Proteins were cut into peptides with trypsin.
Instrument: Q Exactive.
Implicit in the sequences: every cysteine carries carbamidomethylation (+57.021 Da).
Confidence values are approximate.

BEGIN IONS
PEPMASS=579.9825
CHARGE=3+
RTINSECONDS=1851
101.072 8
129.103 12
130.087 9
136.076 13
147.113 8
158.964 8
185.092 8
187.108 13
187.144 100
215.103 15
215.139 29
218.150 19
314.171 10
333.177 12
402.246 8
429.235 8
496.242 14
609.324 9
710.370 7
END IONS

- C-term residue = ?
  Lysine, symbol K.

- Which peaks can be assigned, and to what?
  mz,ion
147.11,y1
218.15,y2
333.18,y3
496.24,y4
609.32,y5
710.37,y6
215.14,b2
429.24,b4
129.10,y1-H2O
130.09,y1-NH3
187.14,a2
187.11,int VD-CO
215.10,int VD
314.17,int VDV
136.08,imm Y

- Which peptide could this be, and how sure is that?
  TIVDVLNATTTLYDAK 99%

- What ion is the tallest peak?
  That peak, m/z 187.144, is a2: the first 2 residues (TI), charge 1+, minus CO.

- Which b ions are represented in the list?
  b2 and b4.

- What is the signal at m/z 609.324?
  For m/z 609.324, the assignment is y5: the last 5 residues (LYDAK), charge 1+.

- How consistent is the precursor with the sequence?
  Compared with the calculated m/z (579.9805), the error amounts to +3.5 ppm.